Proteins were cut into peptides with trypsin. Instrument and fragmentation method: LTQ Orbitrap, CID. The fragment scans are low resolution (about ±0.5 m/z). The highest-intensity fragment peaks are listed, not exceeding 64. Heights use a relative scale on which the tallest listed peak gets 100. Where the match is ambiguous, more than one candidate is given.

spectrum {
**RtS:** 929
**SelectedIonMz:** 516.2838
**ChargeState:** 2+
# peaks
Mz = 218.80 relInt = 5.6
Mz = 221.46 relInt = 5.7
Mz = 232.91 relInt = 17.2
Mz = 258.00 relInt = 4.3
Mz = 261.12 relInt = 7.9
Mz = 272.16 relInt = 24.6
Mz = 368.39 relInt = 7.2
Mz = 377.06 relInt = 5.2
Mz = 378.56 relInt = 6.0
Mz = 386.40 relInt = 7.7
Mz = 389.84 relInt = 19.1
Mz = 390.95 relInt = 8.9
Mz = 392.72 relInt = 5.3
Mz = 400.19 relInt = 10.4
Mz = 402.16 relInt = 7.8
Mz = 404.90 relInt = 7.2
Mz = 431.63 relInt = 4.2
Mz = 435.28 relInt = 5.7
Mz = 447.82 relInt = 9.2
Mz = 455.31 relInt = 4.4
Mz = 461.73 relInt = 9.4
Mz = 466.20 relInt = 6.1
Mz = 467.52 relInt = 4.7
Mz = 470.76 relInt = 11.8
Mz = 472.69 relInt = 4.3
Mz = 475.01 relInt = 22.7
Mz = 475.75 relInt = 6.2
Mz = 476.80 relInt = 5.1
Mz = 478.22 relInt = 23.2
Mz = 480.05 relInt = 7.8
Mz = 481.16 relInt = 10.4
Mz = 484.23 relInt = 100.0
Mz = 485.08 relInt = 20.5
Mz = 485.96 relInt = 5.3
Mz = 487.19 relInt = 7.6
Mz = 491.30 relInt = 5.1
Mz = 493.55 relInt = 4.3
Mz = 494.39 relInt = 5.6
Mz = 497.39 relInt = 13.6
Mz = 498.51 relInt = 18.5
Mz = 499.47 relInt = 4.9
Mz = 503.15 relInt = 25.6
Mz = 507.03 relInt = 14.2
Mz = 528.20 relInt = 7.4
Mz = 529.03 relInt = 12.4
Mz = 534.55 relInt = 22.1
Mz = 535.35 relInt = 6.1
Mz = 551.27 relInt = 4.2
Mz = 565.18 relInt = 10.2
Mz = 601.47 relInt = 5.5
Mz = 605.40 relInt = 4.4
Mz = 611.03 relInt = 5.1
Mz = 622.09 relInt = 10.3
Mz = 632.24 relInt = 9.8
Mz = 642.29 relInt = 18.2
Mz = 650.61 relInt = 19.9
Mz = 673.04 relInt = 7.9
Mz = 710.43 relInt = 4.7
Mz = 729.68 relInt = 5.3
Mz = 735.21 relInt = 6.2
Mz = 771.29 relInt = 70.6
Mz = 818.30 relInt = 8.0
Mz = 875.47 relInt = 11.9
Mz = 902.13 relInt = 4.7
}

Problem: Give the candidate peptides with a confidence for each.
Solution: M(+15.99)IEIEKPR
Assignment confidence: 0.99

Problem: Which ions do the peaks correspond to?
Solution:
- a2, 232.91
- b2, 261.12
- y2, 272.16
- y3, 400.19
- b4, 503.15
- precursor-H2O++, 507.03
- b5, 632.24
- y5, 642.29
- y6, 771.29

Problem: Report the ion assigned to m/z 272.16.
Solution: It is y2 at m/z 272.16: the last 2 residues (PR), charge 1+.